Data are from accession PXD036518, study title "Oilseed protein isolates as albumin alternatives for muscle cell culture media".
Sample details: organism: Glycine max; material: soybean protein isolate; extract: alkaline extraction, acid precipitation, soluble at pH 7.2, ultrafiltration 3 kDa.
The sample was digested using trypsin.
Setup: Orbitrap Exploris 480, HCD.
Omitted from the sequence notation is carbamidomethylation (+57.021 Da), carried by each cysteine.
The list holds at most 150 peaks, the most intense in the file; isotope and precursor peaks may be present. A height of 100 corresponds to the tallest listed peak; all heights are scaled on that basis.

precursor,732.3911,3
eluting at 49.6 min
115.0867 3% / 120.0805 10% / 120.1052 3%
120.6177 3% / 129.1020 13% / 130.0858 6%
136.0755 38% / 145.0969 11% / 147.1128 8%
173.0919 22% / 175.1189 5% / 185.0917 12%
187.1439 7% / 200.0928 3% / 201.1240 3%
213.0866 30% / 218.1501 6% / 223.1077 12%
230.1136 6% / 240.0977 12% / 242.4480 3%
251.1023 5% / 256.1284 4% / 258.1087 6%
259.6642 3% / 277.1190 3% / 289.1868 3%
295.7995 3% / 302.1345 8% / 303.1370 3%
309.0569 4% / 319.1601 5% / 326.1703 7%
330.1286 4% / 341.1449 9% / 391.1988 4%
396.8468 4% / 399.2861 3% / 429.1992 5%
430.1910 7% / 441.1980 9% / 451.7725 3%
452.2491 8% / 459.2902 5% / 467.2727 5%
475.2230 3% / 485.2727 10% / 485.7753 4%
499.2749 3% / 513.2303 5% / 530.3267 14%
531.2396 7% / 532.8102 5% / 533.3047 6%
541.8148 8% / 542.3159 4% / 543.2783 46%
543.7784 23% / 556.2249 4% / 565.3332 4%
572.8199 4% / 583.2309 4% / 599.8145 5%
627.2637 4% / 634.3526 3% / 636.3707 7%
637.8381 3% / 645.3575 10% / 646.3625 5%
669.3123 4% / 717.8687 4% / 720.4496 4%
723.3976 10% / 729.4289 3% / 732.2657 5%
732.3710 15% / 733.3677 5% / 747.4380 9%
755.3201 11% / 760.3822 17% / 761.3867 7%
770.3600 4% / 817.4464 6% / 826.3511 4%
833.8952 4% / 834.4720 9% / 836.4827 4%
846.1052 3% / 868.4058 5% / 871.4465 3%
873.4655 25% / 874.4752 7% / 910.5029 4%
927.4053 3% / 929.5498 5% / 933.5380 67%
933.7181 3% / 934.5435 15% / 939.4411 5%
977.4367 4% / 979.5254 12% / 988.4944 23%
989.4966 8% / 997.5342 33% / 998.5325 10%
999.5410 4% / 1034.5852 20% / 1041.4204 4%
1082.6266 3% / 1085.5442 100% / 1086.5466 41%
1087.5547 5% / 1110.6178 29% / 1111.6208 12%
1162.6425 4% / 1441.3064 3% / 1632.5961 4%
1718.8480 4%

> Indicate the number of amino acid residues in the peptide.
19 residues.

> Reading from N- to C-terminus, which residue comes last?
Lysine (K)

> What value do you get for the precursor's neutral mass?
Take the m/z, subtract 1.00728, multiply what remains by 3, and you get 2194.151 Da.

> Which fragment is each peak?
y1 +K	147.11
y2 +A	218.15
y4 +QL	459.29
y5 +A	530.33
y6 +D	645.36
y7 +D	760.38
y8 +L	873.47
y9 +D	988.49
y10 +P	1085.54
y10 2+	543.28
y11 2+ +L	599.81
b2 2+ +KK	129.10
b4 +FE	533.30
b5 +T	634.35
b6 +L	747.44
b7 +S	834.47
b8 +Y	997.53
b8 2+	499.27
b9 +L	1110.62
y1-NH3	130.09
y2-NH3	201.12
b6-H2O	729.43
b7-NH3	817.45
b8-H2O	979.53
b15-H2O	1718.85
a9	1082.63
int PD-CO	185.09
int PD	213.09
int SY-CO	223.11
int SY	251.10
int FE	277.12
int LPD	326.17
int PDLD	441.20
int PDLDD	556.22
int PDLDDA	627.26
imm F	120.08
imm Y	136.08
y10 2+ 13C	543.78
y6 13C	646.36
y7 13C	761.39
y8 13C	874.48
y9 13C	989.50
b8 13C	998.53
b8 13C2	999.54
y10 13C	1086.55
y10 13C2	1087.55
b9 13C	1111.62

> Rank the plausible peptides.
1. KKFETLSYLPDLDDAQLAK: 99%

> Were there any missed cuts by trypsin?
Yes, 2; the enzyme did not cut after K1 and K2.

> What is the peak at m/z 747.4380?
The signal at m/z 747.4380 corresponds to b6, namely the first 6 residues (KKFETL), charge 1+.